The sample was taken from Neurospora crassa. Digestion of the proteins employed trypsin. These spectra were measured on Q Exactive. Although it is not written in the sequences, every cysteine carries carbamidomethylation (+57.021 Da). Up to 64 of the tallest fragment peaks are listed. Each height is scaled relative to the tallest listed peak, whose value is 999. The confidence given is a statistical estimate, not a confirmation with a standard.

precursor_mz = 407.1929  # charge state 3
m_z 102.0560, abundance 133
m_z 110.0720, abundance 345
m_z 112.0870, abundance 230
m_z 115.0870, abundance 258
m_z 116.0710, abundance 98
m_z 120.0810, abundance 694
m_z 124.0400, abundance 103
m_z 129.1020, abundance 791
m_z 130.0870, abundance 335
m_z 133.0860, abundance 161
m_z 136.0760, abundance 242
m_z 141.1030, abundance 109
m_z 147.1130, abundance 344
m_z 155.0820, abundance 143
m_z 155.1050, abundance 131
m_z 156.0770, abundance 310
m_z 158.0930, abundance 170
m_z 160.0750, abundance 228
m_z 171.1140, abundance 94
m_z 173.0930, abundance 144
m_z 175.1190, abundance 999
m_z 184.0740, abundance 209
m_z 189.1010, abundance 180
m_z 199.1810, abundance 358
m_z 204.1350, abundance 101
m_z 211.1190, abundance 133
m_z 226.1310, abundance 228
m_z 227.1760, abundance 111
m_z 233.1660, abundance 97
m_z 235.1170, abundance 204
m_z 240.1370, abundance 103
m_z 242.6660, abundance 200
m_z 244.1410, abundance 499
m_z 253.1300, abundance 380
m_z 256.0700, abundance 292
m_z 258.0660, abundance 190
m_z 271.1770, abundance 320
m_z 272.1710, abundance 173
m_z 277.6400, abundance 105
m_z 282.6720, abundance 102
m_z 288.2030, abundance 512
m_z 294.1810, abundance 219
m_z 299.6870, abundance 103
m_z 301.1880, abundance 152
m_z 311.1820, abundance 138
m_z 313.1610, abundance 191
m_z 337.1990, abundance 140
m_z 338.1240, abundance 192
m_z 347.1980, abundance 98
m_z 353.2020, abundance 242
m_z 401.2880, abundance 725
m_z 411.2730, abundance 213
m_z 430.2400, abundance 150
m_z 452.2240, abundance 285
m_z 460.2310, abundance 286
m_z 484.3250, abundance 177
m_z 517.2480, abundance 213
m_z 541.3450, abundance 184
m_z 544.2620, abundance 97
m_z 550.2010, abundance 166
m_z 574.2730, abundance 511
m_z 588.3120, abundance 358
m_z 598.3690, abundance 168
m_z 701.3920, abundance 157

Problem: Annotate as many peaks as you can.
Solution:
112.09 immonium R-NH3
120.08 immonium F
158.09 y1-NH3
175.12 y1
226.13 b2-H2O
244.14 b2
271.18 y2-NH3
288.20 y2
313.16 b3-H3PO4
401.29 y3
460.23 b4-H3PO4
484.33 y4-CH4SO
517.25 b5-H3PO4
541.35 y5-CH4SO
574.27 b6-H3PO4
588.31 y5-NH3
598.37 y6-CH4SO

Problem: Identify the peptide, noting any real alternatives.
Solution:
* RSS[Phospho]FGGM[Oxidation]LLR, probability 85%
* RS[Phospho]SFGGM[Oxidation]LLR, probability 15%
The peaks do not settle the modification site.

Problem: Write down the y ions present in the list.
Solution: y1, y2 and y3.

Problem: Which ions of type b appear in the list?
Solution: b2.

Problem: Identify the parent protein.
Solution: Septin (NCU01998, Q7SFN3), residues 8 to 17.